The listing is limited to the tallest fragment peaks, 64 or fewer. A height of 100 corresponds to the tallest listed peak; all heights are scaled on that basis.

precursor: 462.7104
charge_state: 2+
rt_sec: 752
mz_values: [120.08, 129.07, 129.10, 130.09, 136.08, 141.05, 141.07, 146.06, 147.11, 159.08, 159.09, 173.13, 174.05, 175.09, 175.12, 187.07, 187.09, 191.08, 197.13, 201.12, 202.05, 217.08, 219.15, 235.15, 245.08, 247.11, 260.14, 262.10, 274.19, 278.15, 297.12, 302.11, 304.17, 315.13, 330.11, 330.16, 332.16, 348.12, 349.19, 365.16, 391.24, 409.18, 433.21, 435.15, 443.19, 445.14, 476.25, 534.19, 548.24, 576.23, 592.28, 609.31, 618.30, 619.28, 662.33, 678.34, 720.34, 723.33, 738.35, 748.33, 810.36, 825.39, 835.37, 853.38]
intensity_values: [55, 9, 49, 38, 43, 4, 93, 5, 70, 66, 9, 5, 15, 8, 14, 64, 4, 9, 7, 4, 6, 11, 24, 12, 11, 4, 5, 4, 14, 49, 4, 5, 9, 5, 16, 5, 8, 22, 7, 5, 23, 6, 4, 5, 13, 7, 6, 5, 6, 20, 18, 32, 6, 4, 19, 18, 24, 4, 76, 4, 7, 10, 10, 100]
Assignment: ADEW[+31.9898]LMK, highly likely
Chemical formula: C40H61N9O14S; Mass error: +0.4 ppm; Cleavages seen: 6 of 6; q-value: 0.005; Measured neutral mass: 923.406 Da; Stretches of unproven order: none
Interpreted peaks: 129.10 y(1)-H2O; 130.09 y(1)-NH3; 147.11 y(1); 159.08 a(2); 159.09 Imm-W; 187.07 b(2); 217.08 int DE-CO; 245.08 int DE; 260.14 y(2)-H2O; 278.15 y(2); 304.17 int W[+31.9898]L-CO; 330.11 int EW[+31.9898]-H2O; 332.16 int W[+31.9898]L; 348.12 int EW[+31.9898]; 391.24 y(3); 534.19 b(4); 576.23 int DEW[+31.9898]L; 592.28 y(4)-NH3; 609.31 y(4); 720.34 y(5)-H2O; 738.35 y(5); 835.37 y(6)-H2O; 853.38 y(6)

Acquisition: Single run from the rat cardiomyoblast cell line H9c2, labelled GA. Sample details: strain: H9c2. Cleaved with trypsin. Method used for fragmentation: HCD.